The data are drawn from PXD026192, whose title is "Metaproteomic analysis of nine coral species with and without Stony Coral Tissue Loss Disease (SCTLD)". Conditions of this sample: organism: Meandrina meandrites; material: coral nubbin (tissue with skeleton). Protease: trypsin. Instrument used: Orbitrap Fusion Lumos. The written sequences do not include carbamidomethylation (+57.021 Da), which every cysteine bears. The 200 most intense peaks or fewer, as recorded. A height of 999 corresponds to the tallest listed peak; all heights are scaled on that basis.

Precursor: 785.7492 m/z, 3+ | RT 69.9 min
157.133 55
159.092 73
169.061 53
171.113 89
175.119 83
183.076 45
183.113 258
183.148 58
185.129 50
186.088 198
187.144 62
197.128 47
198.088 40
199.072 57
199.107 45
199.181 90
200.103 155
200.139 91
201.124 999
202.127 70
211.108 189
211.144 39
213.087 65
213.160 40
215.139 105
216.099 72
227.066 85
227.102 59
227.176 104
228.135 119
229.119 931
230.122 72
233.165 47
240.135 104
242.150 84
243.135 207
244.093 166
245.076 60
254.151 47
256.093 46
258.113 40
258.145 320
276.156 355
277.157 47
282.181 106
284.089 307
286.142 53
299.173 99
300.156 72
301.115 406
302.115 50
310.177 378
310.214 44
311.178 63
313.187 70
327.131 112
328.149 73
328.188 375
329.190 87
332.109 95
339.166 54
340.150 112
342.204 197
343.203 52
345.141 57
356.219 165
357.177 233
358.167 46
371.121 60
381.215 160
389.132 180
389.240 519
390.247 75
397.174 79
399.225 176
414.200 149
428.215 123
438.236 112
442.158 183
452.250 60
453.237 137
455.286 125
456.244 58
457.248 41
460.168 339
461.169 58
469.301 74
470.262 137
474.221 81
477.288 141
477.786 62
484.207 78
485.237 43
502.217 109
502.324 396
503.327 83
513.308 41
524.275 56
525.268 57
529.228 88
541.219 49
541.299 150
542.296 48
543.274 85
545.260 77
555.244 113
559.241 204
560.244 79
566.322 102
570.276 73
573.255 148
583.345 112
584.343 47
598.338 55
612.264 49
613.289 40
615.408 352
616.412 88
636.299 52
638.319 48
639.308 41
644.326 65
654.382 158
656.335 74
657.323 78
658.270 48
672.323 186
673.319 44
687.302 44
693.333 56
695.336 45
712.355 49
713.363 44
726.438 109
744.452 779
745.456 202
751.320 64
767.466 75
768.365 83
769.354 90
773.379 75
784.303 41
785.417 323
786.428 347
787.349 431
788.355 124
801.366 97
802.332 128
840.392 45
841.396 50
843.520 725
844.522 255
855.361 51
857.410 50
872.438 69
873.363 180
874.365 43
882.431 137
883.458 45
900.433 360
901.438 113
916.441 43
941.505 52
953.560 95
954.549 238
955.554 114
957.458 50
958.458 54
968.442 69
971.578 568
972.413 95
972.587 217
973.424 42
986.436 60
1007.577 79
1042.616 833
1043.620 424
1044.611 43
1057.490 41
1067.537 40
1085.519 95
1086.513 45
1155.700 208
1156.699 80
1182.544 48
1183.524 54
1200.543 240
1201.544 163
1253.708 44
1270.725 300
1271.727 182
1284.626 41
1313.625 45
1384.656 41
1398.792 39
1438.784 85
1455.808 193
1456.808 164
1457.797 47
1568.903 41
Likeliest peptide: EVVAGSQ(+0.98)DIGQDLAQVELLIEK
Estimated probability: 98%
Chemical formula: C102H171N25O38; Intensity explained: 66%; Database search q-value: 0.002
Peak identities:
201.124,a2
229.119,b2
1042.616,y9
744.452,y6
843.520,y7
971.578,y8
389.240,y3
1043.620,y9 M+1
301.115,GQD internal
502.324,y4
310.177,b3-H2O
328.188,b3
900.433,b9
276.156,y2
615.408,y5
258.145,y2-H2O
1270.725,y11
844.522,y7 M+1
1200.543,b12
954.549,y8-NH3
357.177,QDL internal
972.587,y8 M+1
1155.700,y10
243.135,EL internal
745.456,y6 M+1
186.088,GQ internal
342.204,VEL internal
1455.808,y13
211.108,b2-H2O
672.323,b7
1271.727,y11 M+1
389.132,GSQ(+0.98)D internal
399.225,b4
244.093,QD internal
356.219,ELL internal
1456.808,y13 M+1
1201.544,b12 M+1
381.215,b4-H2O
200.103,AQ internal
414.200,DIGQ internal
477.288,y8-H2O^2
470.262,QVEL internal
455.286,VELL internal
428.215,QDLA internal
228.135,QV internal
955.554,y8-NH3 M+1
901.438,b9 M+1
438.236,b5-H2O
726.438,y6-H2O
215.139,EL-CO internal
227.176,LL internal
299.173,IGQ internal
953.560,y8-H2O
1085.519,b11
332.109,SQ(+0.98)D internal
200.139,QV-CO internal
199.181,LL-CO internal
171.113,VA internal
616.412,y5 M+1
329.190,b3 M+1
543.274,b6
1438.784,y13-NH3
503.327,y4 M+1
1156.699,y10 M+1
390.247,y3 M+1
469.301,ELLI internal
300.156,DLA internal
230.122,b2 M+1
216.099,AGS internal
202.127,a2 M+1
313.187,LAQ internal
872.438,a9
644.326,a7
311.178,b3-H2O M+1
477.786,y8-H2O^2 M+1
245.076,Q(+0.98)D internal
456.244,b5
525.268,b6-H2O
345.141,AGSQ(+0.98) internal
157.133,LA-CO internal
1183.524,b12-NH3
958.458,b10 M+1
286.142,DIG internal
941.505,y17-H2O^2
957.458,b10
185.129,LA internal
302.115,GQD internal M+1
277.157,y2 M+1
1313.625,b13
1253.708,y11-NH3
1568.903,y14
1384.656,b14
198.088,AGS-H2O internal
1398.792,y12